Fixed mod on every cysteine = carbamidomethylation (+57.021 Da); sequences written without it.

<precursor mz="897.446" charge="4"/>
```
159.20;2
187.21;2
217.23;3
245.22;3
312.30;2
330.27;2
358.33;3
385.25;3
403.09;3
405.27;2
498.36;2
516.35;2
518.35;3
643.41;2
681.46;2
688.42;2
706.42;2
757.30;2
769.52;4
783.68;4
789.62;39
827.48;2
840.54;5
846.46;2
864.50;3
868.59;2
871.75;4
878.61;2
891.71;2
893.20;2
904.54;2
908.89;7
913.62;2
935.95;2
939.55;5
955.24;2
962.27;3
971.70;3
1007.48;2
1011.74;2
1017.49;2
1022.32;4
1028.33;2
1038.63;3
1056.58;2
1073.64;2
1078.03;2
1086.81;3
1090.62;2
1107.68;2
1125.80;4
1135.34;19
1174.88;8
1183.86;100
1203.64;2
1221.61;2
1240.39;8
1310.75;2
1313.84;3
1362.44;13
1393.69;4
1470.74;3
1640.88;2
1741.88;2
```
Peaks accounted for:
312.30 → y_2
769.52 → y_6
840.54 → y_7
939.55 → y_8
1038.63 → y_9
1125.80 → y_10
1310.75 → y_12
1470.74 → y_13
871.75 → y_16^2
935.95 → y_17^2
971.70 → y_18^2
1022.32 → y_19^2
1086.81 → y_20^2
1135.34 → y_21^2
757.30 → y_21^3
1183.86 → y_22^2
789.62 → y_22^3
1240.39 → y_23^2
1313.84 → y_24^2
1362.44 → y_25^2
908.89 → y_25^3
187.21 → b_2
516.35 → b_5
864.50 → b_8
1107.68 → y_10-18
1174.88 → y_22-18^2
846.46 → b_8-18
1090.62 → b_10-18
ID: SVSEISTCPFLPPETAETGLCKGSVVASQIEHR
Match probability: 99%
Modified residues: only the fixed ones
Molecular formula: C153H248N42O53S2
Share of listed intensity explained: 77%
Backbone bonds with an ion: 20 of 32
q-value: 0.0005
Source protein: Fetuin-B (FETUB, A0A6J0V010)
Protein positions: 218-250
Neutral mass: 3585.755 Da

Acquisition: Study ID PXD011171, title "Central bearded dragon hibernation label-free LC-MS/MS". The analysed material came from Pogona vitticeps. Peptides were produced with trypsin as the protease. Note that the instrument was Orbitrap Fusion Lumos. Low-resolution MS/MS; allow 0.5 m/z on fragment masses.